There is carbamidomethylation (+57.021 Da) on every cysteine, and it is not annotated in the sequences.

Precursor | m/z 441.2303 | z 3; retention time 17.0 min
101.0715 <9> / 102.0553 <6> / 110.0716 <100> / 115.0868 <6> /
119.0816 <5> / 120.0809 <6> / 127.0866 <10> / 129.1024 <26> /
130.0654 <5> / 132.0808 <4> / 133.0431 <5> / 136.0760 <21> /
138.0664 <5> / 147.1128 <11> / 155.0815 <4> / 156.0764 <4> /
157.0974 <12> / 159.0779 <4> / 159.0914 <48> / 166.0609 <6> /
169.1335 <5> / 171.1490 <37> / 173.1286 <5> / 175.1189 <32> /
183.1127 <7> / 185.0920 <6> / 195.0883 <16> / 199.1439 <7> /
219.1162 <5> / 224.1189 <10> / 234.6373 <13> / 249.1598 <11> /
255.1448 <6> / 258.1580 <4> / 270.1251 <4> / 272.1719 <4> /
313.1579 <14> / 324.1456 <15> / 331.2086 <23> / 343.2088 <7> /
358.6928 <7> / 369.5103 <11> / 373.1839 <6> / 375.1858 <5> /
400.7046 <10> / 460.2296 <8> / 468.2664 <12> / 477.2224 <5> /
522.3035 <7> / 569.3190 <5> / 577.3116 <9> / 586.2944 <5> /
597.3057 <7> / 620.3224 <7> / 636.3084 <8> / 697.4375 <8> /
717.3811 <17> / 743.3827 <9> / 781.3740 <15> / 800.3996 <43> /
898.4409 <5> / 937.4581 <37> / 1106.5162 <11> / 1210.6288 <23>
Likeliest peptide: VVWHGSSTHGVR
P(correct): 99%
Theoretical neutral mass: 1320.6687 Da | Mass error: +0.3 ppm | Explained intensity: 60% | Measured neutral mass: 1320.669 Da
Assigned peaks:
101.0715 <9> (unassigned) / 102.0553 <6> (unassigned) / 110.0716 <100> (imm. H) / 115.0868 <6> (unassigned) /
119.0816 <5> (unassigned) / 120.0809 <6> (unassigned) / 127.0866 <10> (unassigned) / 129.1024 <26> (internal-GV-CO) /
130.0654 <5> (unassigned) / 132.0808 <4> (unassigned) / 133.0431 <5> (unassigned) / 136.0760 <21> (unassigned) /
138.0664 <5> (unassigned) / 147.1128 <11> (unassigned) / 155.0815 <4> (unassigned) / 156.0764 <4> (unassigned) /
157.0974 <12> (internal-GV) / 159.0779 <4> (unassigned) / 159.0914 <48> (imm. W) / 166.0609 <6> (unassigned) /
169.1335 <5> (unassigned) / 171.1490 <37> (a2+) / 173.1286 <5> (unassigned) / 175.1189 <32> (y1+) /
183.1127 <7> (unassigned) / 185.0920 <6> (unassigned) / 195.0883 <16> (internal-HG) / 199.1439 <7> (b2+) /
219.1162 <5> (unassigned) / 224.1189 <10> (unassigned) / 234.6373 <13> (y4++) / 249.1598 <11> (unassigned) /
255.1448 <6> (unassigned) / 258.1580 <4> (unassigned) / 270.1251 <4> (unassigned) / 272.1719 <4> (unassigned) /
313.1579 <14> (y9+++) / 324.1456 <15> (internal-WH) / 331.2086 <23> (y3+) / 343.2088 <7> (unassigned) /
358.6928 <7> (unassigned) / 369.5103 <11> (unassigned) / 373.1839 <6> (unassigned) / 375.1858 <5> (y10+++) /
400.7046 <10> (y8++) / 460.2296 <8> (y9-H2O++) / 468.2664 <12> (y4+) / 477.2224 <5> (unassigned) /
522.3035 <7> (unassigned) / 569.3190 <5> (y5+) / 577.3116 <9> (unassigned) / 586.2944 <5> (unassigned) /
597.3057 <7> (unassigned) / 620.3224 <7> (unassigned) / 636.3084 <8> (unassigned) / 697.4375 <8> (unassigned) /
717.3811 <17> (unassigned) / 743.3827 <9> (y7+) / 781.3740 <15> (unassigned) / 800.3996 <43> (y8+) /
898.4409 <5> (unassigned) / 937.4581 <37> (y9+) / 1106.5162 <11> (y10-NH3+) / 1210.6288 <23> (unassigned)
Apparently also in the isolation window: LGVRPSQGGEAPR, charge 3, m/z 441.91; its peaks: y2+ 272.17, y3+ 343.21, y6+ 586.29, y9+ 898.44, y12+ 1210.63

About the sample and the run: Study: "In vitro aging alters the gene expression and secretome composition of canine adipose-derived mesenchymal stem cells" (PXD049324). Origin (species): Canis lupus familiaris. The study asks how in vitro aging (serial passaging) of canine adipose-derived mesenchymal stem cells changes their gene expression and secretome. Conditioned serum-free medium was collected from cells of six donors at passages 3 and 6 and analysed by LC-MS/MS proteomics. Experimental condition: strain: adipose-derived mesenchymal stem cells; material: secretome (conditioned culture medium); health: healthy donor; medium: serum-free DMEM low glucose, 48 h; extract: TCA/deoxycholate protein precipitation, trypsin digest. Protease for the digest: trypsin. Note that the instrument was Q Exactive Plus.